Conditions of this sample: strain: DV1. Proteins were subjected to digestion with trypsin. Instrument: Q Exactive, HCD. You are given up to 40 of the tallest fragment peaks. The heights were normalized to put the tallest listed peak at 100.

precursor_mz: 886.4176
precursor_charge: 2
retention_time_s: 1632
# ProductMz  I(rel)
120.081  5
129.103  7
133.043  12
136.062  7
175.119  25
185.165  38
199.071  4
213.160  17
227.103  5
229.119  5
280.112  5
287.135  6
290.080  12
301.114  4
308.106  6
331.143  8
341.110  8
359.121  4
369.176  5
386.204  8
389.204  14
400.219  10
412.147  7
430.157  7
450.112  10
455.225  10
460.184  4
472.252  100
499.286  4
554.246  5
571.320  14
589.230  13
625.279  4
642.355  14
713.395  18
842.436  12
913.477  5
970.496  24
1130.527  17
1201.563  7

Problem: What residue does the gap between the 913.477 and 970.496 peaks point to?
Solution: A residue mass of 57.021, that of glycine (G), matches the observed gap of 57.019.

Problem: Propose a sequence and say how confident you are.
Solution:
1. LVEDNAC[Carbamidomethyl]GAEAAVPAER: 99%

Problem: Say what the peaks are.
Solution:
175.119 → y1
472.252 → y4
571.320 → y5
642.355 → y6
713.395 → y7
842.436 → y8
913.477 → y9
970.496 → y10
1130.527 → y11
1201.563 → y12
213.160 → b2
287.135 → y2-NH3
455.225 → y4-NH3
554.246 → b5-NH3
625.279 → b6-NH3
185.165 → a2
229.119 → int(VE)
301.114 → int(DNA)
341.110 → int(EDN-H2O)
359.121 → int(EDN)
430.157 → int(EDNA)
133.043 → C(cam) immonium

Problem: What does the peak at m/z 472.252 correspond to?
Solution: At m/z 472.252: y4, corresponding to the last 4 residues (PAER), charge 1+.

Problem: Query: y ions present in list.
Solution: y1, y4, y5, y6, y7, y8, y9, y10, y11 and y12.